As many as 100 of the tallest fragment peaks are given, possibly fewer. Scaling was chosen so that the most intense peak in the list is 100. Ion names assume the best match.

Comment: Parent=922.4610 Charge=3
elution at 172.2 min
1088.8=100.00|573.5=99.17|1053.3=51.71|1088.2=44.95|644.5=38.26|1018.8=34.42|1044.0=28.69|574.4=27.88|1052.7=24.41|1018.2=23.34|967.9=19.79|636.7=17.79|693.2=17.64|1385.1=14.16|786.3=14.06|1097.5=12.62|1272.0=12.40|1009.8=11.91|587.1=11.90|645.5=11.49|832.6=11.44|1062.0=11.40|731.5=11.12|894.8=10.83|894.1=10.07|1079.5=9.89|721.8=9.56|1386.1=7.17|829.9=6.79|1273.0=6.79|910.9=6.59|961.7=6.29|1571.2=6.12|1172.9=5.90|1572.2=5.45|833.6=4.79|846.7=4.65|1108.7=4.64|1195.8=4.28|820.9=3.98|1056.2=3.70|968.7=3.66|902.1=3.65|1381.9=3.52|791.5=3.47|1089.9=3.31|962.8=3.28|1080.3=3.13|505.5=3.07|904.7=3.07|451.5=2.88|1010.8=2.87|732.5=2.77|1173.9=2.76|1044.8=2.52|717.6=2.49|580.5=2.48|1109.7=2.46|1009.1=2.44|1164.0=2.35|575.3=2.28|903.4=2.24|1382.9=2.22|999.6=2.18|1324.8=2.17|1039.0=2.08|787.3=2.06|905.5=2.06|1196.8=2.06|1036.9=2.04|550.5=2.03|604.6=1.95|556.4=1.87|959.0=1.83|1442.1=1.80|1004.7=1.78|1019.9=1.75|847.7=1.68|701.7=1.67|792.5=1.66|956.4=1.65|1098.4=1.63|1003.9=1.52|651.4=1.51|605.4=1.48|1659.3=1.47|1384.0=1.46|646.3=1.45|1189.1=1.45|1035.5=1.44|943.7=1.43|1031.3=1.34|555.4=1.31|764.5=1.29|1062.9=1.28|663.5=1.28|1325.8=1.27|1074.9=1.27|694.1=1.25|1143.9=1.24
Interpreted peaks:
573.5 y4
644.5 y5
731.5 y6
832.6 y7
961.7 y8
1195.8 y10
1324.8 y11
1381.9 y12
717.6 b4
846.7 b5
1009.8 b6
1172.9 b7
587.1 b7²⁺
1272.0 b8
636.7 b8²⁺
1385.1 b9
693.2 b9²⁺
721.8 b10²⁺
786.3 b11²⁺
967.9 b14²⁺
1018.2 b15²⁺
1062.0 b16²⁺
1097.5 b17²⁺
894.1 b13-H2O²⁺
1052.7 b16-H2O²⁺
1088.2 b17-H2O²⁺
505.5 a2
574.4 y4+i
645.5 y5+i
732.5 y6+i
833.6 y7+i
847.7 b5+i
962.8 y8+i
1010.8 b6+i
1196.8 y10+i
1273.0 b8+i
1325.8 y11+i
1382.9 y12+i
1386.1 b9+i
Potential peptides: {"[TMTpro]-DLALEYYVLGESFETSAPWDR": "very strong, 99%"}
Modifications: a TMTpro tag on the N-terminus | Calculated monoisotopic mass: 2764.3557 Da | Precursor error: +2.0 ppm | Explained intensity: 59% | Protein: Alkyldihydroxyacetonephosphate synthase, peroxisomal (AGPS, O00116) | Organism: Homo sapiens | Residues the ladder does not order: D1-L4, S12-F13, P18-R21

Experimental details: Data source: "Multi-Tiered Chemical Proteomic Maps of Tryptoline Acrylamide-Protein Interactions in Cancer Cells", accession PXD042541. Derived from Homo sapiens. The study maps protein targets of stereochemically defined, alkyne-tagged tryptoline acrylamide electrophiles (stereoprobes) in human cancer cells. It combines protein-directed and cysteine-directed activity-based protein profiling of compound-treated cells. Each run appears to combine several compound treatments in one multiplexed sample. Human cancer cells treated with alkynylated stereoprobes; labelled proteins enriched and analysed by multiplexed chemoproteomic LC-MS/MS on Orbitrap Fusion/Eclipse. Conditions of this sample: strain: Ramos; material: cells. Proteins were digested with trypsin. Fragmentation used: CID. MS2 resolution: low (0.5 m/z tolerance).